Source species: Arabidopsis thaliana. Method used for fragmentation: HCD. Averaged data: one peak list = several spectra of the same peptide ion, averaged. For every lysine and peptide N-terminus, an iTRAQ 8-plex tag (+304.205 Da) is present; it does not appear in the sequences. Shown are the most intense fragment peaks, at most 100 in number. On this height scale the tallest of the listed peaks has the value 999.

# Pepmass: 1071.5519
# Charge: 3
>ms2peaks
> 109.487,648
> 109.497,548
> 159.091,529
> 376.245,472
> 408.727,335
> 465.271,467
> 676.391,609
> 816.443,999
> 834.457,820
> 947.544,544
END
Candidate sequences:
#1 AASAAGTIMTLSSWATSSVEEVASTGPGIR, probability 0.60
#2 something else, probability 0.40
Fragment ions: [(159.091, "Imm-W"), (376.245, "b1"), (676.391, "b5"), (816.443, "b7-H2O"), (834.457, "b7"), (947.544, "b8")]